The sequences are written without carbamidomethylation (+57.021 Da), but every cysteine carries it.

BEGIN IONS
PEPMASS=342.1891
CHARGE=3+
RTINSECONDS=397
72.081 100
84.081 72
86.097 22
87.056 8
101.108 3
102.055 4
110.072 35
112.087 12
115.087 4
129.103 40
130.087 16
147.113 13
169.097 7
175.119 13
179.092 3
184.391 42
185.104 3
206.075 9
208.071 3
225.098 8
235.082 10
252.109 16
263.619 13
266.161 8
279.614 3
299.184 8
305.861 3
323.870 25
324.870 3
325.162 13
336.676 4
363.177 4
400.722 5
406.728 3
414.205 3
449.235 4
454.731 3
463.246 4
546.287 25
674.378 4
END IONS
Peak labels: 147.113 (y1); 449.235 (y4); 546.287 (y5); 674.378 (y6); 463.246 (y8 2+); 129.103 (y1-H2O); 130.087 (y1-NH3); 454.731 (y8-NH3 2+); 72.081 (Imm-V); 84.081 (Imm-K-NH3); 87.056 (Imm-N); 101.108 (Imm-K); 110.072 (Imm-H)
Possible sequences:
  VNHKPSNTK	99%
Precursor error: -0.7 ppm
Explained intensity: 57%
Measured neutral mass: 1023.545 Da
Order not shown by the fragments: N2-H3, S6-T8

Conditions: Source species: Homo sapiens. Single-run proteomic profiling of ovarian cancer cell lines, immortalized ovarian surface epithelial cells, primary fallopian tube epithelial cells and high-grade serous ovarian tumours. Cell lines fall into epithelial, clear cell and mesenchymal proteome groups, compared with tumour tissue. Experimental condition: material: high-grade serous ovarian tumour tissue; clinical group: high-grade serous ovarian cancer. The data were collected using HCD fragmentation.